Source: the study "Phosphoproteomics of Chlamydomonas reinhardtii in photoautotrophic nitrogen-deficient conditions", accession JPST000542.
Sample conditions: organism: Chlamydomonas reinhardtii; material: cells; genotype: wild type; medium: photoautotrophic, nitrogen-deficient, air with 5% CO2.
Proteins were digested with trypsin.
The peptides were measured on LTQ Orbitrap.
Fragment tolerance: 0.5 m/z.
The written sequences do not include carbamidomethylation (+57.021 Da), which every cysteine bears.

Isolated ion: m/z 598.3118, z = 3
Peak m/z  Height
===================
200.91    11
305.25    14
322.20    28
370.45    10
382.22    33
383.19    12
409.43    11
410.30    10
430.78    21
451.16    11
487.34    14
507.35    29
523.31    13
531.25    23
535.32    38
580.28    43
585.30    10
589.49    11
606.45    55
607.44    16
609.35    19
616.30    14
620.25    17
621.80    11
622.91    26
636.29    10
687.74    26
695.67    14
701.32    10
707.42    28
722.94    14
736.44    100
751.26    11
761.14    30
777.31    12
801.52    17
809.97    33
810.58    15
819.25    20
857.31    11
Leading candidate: RAS[+79.9663]GALAGPLNVGNLFR (confident, 99%)
Mods: phosphorylation on S3 | Molecular formula: C75H126N25O24P | Calculated monoisotopic mass: 1791.9145 Da | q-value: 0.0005 | Observed mass: 1791.914 Da | Residues whose order the peaks leave open: R1-A5, G8-V12, N14-L15
Ions assigned: 322.20 = y2, 606.45 = y5, 523.31 = b5, 636.29 = b6, 707.42 = b7, 622.91 = b13^2, 736.44 = b15^2, 809.97 = b16^2, 531.25 = y4-H2O, 609.35 = b7-H3PO4, 382.22 = b9-H3PO4^2, 687.74 = b15-H3PO4^2, 761.14 = b16-H3PO4^2, 305.25 = b7-H3PO4^2 or y2-NH3, 819.25 = y16^2 or y7, 607.44 = y5+i